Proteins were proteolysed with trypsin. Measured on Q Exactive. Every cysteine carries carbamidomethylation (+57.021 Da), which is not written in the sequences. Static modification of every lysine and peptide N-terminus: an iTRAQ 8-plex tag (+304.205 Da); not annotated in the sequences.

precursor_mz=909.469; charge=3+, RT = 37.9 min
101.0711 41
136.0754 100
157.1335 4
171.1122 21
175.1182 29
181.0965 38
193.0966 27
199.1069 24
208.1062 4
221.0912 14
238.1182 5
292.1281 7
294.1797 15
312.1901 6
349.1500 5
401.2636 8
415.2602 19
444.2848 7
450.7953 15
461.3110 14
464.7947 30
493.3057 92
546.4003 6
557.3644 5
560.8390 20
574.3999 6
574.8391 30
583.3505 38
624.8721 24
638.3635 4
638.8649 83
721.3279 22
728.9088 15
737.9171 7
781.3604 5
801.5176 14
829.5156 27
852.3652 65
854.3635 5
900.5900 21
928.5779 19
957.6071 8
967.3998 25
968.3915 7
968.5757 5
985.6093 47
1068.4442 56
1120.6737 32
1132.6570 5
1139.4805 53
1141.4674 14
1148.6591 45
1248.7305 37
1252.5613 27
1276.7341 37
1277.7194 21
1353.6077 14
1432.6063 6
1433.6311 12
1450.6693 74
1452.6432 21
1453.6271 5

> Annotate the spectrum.
y(1) (175.1182), y(6) (721.3279), y(7) (852.3652), y(8) (967.3998), y(9) (1068.4442), y(10) (1139.4805), y(11) (1252.5613), y(12) (1353.6077), y(13) (1450.6693), b(1) (461.3110), b(2) (574.3999), b(5) (829.5156), b(5)^2 (415.2602), b(6) (928.5779), b(6)^2 (464.7947), b(7) (985.6093), b(7)^2 (493.3057), b(8) (1148.6591), b(8)^2 (574.8391), b(9) (1276.7341), b(9)^2 (638.8649), b(11)^2 (737.9171), y(13)-17 (1433.6311), y(14)-17^2 (781.3604), b(2)-17 (557.3644), b(7)-17 (968.5757), b(11)-18^2 (728.9088), a(2) (546.4003), a(5) (801.5176), a(6) (900.5900), a(7) (957.6071), a(8) (1120.6737), a(9) (1248.7305), int AV (171.1122), int PT-18 (181.0965), int GY-28 (193.0966), int PT (199.1069), int GY (221.0912), int YQ (292.1281), int PTL-18 (294.1797), int PTL (312.1901), int GYQ (349.1500), Imm-Q (101.0711), Imm-Y (136.0754)

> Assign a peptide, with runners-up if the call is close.
RIPSAVGYQPTLATDMGTMQER, 0.99